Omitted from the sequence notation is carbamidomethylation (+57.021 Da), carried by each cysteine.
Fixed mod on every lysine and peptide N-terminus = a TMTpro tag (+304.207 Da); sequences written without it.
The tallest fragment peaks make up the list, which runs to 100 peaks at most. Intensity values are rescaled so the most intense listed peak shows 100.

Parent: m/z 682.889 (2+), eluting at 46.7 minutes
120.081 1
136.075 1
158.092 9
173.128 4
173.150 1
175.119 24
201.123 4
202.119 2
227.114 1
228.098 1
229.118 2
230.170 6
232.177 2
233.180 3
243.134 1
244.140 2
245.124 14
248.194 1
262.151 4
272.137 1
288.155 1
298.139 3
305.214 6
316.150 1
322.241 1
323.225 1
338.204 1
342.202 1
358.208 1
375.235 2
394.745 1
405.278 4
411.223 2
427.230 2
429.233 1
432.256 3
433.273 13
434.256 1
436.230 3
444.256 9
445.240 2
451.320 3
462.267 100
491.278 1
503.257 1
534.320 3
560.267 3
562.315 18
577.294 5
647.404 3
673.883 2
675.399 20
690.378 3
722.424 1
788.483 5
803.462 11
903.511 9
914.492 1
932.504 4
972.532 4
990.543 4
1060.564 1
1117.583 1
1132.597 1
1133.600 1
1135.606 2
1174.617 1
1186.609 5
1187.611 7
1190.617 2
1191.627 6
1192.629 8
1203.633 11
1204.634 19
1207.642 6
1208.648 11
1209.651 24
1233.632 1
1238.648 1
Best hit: QELIDSISR (99%)
Calculated mass: 1363.7632 Da; Explained intensity: 67%; Bonds covered: 8 of 8; Protein: Protein Shroom2 (Shroom2, Q7TP36); Taxon: Rattus norvegicus; Observed mass: 1363.763 Da
Annotation:
* 158.092 = y1-NH3
* 173.128 = internal-SI-CO
* 175.119 = y1
* 201.123 = internal-SI
* 229.118 = internal-ID
* 243.134 = internal-EL
* 244.140 = y2-H2O
* 245.124 = y2-NH3
* 262.151 = y2
* 288.155 = internal-SIS
* 298.139 = internal-IDS-H2O
* 305.214 = tag ion
* 316.150 = internal-IDS
* 342.202 = internal-LID
* 358.208 = y3-NH3
* 375.235 = y3
* 405.278 = a1
* 429.233 = internal-LIDS
* 433.273 = b1
* 444.256 = y4-H2O
* 445.240 = y4-NH3
* 462.267 = y4
* 534.320 = a2
* 560.267 = y5-NH3
* 562.315 = b2
* 577.294 = y5
* 647.404 = a3
* 673.883 = prec-H2O^2+
* 675.399 = b3
* 690.378 = y6
* 788.483 = b4
* 803.462 = y7
* 903.511 = b5
* 914.492 = y8-H2O
* 932.504 = y8
* 972.532 = b6-H2O
* 990.543 = b6

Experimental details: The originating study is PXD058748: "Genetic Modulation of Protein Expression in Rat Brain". organism=Rattus norvegicus. Brain proteomes of two parental rat strains and 29 HXB/BXH recombinant inbred strains were profiled by TMT-based proteomics to map genetic regulation of protein expression. Runs are fractions of pooled TMT-labelled samples, so individual strains are mixed within each run. Conditions of this sample: material: whole brain. Cleaved with trypsin. Peptides were fragmented with HCD and the spectra were recorded on Orbitrap Fusion.